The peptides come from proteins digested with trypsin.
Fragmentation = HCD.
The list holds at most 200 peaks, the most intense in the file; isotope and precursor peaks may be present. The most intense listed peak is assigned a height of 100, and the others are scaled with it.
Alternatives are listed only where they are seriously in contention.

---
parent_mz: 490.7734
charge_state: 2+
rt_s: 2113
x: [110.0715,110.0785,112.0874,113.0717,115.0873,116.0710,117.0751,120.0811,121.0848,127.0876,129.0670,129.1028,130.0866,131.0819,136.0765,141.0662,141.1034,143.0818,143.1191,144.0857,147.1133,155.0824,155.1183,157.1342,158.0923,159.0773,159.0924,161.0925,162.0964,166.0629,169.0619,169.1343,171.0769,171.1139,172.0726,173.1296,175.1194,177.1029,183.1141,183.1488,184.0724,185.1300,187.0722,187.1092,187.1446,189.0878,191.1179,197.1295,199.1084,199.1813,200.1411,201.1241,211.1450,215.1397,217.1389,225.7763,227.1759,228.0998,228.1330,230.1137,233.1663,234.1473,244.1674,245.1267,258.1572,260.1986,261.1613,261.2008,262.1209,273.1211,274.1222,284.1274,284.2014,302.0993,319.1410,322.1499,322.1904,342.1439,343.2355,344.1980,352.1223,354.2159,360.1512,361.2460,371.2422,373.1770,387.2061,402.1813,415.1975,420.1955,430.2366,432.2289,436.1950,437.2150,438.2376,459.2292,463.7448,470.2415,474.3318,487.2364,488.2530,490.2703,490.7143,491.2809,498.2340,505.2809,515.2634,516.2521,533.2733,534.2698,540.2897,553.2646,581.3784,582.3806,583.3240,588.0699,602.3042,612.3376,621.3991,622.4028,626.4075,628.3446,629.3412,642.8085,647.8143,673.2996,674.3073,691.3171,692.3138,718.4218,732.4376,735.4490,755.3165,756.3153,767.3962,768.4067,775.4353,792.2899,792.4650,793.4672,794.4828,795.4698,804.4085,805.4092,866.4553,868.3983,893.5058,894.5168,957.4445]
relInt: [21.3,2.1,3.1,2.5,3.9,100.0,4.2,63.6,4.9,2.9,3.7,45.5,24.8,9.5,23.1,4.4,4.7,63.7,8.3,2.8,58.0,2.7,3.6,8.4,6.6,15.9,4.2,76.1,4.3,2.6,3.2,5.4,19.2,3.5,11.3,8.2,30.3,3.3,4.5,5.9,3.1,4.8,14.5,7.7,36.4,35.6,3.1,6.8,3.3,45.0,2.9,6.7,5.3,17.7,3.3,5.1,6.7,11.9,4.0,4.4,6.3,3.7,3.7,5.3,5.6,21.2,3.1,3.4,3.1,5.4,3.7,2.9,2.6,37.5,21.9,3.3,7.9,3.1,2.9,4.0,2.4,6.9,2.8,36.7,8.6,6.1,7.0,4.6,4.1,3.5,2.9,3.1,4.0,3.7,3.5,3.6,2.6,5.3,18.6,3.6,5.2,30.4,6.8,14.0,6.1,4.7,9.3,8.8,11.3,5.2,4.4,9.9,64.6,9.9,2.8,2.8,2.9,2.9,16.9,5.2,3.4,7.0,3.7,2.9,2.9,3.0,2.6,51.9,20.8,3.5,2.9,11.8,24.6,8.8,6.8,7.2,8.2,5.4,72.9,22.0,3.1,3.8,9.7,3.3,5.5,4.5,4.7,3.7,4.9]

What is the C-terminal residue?
K, that is, lysine.

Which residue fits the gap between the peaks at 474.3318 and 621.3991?
A gap of 147.0673 fits phenylalanine (F), residue mass 147.0684.

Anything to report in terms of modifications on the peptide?
No modification to report.

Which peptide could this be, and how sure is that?
- STGNFLTLK, 99%

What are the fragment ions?
120.0811 = imm(F), 121.0848 = imm(F) M+1, 129.1028 = y_1-H2O, 130.0866 = y_1-NH3, 147.1133 = y_1, 161.0925 = a_2, 162.0964 = a_2 M+1, 171.0769 = b_2-H2O, 189.0878 = b_2, 228.0998 = b_3-H2O, 260.1986 = y_2, 261.2008 = y_2 M+1, 273.1211 = int. TGN, 319.1410 = int. GNF, 342.1439 = b_4-H2O, 343.2355 = y_3-H2O, 360.1512 = b_4, 361.2460 = y_3, 432.2289 = int. GNFL, 474.3318 = y_4, 621.3991 = y_5, 622.4028 = y_5 M+1, 718.4218 = y_6-NH3, 735.4490 = y_6, 775.4353 = y_7-NH3, 792.4650 = y_7, 793.4672 = y_7 M+1, 893.5058 = y_8, 894.5168 = y_8 M+1

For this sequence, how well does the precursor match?
With a calculated m/z of 490.7742, the error comes to -1.6 ppm.

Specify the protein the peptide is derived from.
leucine--tRNA ligase (CFC21_075876, A0A9R1HQX0), residues 719 to 727 (not unique: other genes encoding it, 5).

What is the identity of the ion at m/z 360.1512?
The peak at m/z 360.1512 comes from b_4, that is, the first 4 residues (STGN), charge 1+.

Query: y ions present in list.
y1, y2, y3, y4, y5, y6, y7 and y8.